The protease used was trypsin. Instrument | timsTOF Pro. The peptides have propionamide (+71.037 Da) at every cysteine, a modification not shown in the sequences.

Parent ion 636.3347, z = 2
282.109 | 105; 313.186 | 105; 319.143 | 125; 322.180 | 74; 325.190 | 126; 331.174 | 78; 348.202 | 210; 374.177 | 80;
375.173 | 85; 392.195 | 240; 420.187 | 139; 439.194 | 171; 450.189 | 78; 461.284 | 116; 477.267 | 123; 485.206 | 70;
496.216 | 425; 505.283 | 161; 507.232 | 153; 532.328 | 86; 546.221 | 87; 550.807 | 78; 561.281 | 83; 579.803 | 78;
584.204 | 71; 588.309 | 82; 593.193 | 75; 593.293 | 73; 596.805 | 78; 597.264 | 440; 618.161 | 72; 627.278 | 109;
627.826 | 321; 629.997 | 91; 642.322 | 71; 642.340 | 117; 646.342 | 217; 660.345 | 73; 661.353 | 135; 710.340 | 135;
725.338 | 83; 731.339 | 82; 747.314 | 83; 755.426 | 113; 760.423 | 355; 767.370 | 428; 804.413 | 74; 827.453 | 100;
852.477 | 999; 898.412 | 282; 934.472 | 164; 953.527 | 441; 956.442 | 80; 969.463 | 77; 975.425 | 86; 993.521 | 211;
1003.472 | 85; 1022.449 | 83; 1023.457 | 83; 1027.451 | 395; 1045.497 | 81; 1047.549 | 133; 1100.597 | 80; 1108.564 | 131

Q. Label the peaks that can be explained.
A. y3 +ACK 392.195 | y4 +I 505.283 | y5 +H 642.340 | y6 +L 755.426 | y7 +P 852.477 | y8 +T 953.527 | y8 2+ 477.267 | y9 +F 1100.597 | y9 2+ 550.807 | b3 +NGF 319.143 | b4 +T 420.187 | y3-NH3 375.173 | b9-NH3 934.472 | precursor-NH3 2+ 627.826 | int(PLH) 348.202 | int(PLHIA) 532.328

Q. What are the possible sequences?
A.
#1 NGFTPLHIACK | 0.99